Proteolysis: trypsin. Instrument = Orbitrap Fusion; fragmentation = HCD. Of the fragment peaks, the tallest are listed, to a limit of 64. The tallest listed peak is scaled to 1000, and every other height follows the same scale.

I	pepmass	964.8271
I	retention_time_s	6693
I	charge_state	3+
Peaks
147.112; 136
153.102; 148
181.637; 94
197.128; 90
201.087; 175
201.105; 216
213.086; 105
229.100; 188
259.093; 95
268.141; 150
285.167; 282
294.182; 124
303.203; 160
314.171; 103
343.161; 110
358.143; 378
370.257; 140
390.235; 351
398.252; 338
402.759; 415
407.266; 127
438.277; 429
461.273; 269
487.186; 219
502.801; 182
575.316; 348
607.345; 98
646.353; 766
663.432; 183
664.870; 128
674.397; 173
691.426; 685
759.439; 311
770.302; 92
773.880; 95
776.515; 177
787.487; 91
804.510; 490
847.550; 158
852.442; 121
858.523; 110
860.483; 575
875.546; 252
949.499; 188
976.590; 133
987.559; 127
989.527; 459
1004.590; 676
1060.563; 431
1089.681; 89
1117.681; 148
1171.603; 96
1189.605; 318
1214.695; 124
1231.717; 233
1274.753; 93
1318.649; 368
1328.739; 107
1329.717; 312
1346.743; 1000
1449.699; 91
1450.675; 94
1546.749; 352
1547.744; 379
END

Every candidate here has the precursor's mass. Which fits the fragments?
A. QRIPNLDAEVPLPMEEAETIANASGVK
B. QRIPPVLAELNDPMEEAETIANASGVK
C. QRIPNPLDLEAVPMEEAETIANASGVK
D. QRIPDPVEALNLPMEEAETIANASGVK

QRIPPVLAELNDPMEEAETIANASGVK, labeled B. Count of matched b and y ions: 19 for A, 28 for B, 19 for C and 19 for D.

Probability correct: 99%
What each peak is: 147.112 = y1; 303.203 = y3; 390.235 = y4; 461.273 = y5; 575.316 = y6; 646.353 = y7; 759.439 = y8; 860.483 = y9; 989.527 = y10; 1060.563 = y11; 1189.605 = y12; 1318.649 = y13; 1449.699 = y14; 1546.749 = y15; 773.880 = y15 2+; 285.167 = b2; 398.252 = b3; 691.426 = b6; 804.510 = b7; 402.759 = b7 2+; 875.546 = b8; 438.277 = b8 2+; 1004.590 = b9; 502.801 = b9 2+; 1117.681 = b10; 1231.717 = b11; 1346.743 = b12; 852.442 = b15 2+; 1171.603 = y12-H2O; 268.141 = b2-NH3; 674.397 = b6-NH3; 787.487 = b7-NH3; 858.523 = b8-NH3; 987.559 = b9-NH3; 1214.695 = b11-NH3; 1328.739 = b12-H2O; 1329.717 = b12-NH3; 664.870 = b12-H2O 2+; 370.257 = a3; 663.432 = a6; 776.515 = a7; 847.550 = a8; 976.590 = a9; 1089.681 = a10; 197.128 = PV internal; 201.087 = AE internal; 201.105 = PM-CO internal; 213.086 = DP internal; 229.100 = PM internal; 259.093 = EE internal; 294.182 = PPV internal; 314.171 = LAE internal; 343.161 = LND internal; 358.143 = PME internal; 407.266 = IPPV internal; 487.186 = PMEE internal; 607.345 = PPVLAE internal; 1547.744 = y15 iso1